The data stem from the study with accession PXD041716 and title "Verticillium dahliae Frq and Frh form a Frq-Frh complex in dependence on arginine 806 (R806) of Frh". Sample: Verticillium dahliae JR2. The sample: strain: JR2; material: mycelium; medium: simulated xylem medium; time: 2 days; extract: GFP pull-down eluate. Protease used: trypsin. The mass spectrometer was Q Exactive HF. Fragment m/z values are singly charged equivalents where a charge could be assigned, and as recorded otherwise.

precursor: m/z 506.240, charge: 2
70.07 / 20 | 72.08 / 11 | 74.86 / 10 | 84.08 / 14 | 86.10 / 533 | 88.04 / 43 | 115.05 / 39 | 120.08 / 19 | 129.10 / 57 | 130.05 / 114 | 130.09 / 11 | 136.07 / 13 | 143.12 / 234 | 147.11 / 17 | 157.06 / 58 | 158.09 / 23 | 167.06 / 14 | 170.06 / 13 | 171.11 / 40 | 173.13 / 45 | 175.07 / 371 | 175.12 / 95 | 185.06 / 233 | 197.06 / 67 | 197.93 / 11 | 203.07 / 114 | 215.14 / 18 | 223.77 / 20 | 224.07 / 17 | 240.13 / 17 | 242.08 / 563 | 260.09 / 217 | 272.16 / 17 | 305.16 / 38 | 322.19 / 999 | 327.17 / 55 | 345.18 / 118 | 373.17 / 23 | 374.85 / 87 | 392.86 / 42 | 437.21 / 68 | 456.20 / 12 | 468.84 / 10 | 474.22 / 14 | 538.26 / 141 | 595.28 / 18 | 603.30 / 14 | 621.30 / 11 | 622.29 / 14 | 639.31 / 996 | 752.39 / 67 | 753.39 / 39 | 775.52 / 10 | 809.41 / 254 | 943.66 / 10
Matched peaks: 175.12 = y1, 322.19 = y2, 437.21 = y3, 538.26 = y4, 639.31 = y5, 752.39 = y6, 809.41 = y7, 203.07 = b2, 260.09 = b3, 373.17 = b4, 474.22 = b5, 158.09 = y1-NH3, 305.16 = y2-NH3, 621.30 = y5-H2O, 622.29 = y5-NH3, 185.06 = b2-H2O, 242.08 = b3-H2O, 88.04 = a1, 175.07 = a2, 345.18 = a4, 143.12 = internal GI-CO, 171.11 = internal GI, 215.14 = internal IT, 272.16 = internal GIT, 86.10 = imm(L/I), 120.08 = imm(F)
Call: DSGITTDFR [very strong]
Modified residues: none
Formula: C42H66N12O17
Monoisotopic mass: 1010.4669 Da
Backbone bonds with an ion: 7 of 8
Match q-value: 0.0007